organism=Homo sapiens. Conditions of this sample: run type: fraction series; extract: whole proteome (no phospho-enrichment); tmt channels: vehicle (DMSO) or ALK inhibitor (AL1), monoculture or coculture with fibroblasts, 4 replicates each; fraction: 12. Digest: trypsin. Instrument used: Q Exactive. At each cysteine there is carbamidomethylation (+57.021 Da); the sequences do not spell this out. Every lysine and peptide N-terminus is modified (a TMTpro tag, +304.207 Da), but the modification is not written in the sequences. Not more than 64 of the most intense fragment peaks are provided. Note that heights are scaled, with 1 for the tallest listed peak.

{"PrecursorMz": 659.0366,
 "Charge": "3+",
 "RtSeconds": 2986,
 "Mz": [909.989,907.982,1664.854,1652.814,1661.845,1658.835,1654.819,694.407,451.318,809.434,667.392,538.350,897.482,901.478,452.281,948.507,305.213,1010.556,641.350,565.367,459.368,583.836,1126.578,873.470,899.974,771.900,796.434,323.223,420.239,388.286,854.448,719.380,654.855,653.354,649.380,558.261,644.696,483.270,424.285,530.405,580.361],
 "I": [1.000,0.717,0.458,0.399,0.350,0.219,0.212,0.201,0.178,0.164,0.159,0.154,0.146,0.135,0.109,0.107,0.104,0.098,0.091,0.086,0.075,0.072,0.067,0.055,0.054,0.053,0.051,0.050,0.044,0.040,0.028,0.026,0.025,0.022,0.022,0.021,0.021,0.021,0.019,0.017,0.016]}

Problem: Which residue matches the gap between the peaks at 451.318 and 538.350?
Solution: That is a gap of 87.032, so it matches serine (S) (residue mass 87.032).

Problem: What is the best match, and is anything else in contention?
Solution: FIEDRITEESK
ID confidence: confident, 99%
Other possibilities: none

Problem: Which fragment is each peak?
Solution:
b3+	694.407
y1+	451.318
b4+	809.434
y3+	667.392
y2+	538.350
y5+	897.482
b1+	452.281
b5-NH3+	948.507
cleaved tag	305.213
y6+	1010.556
y8++	641.350
b2+	565.367
y7++	583.836
y4+	796.434
b9++	719.380
b8++	654.855
precursor-NH3+++	653.354
y3-H2O+	649.380
b5++	483.270
a1+	424.285

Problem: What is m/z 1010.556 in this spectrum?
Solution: The peak at m/z 1010.556 belongs to y6+, i.e. the last 6 residues (ITEESK), charge 1+.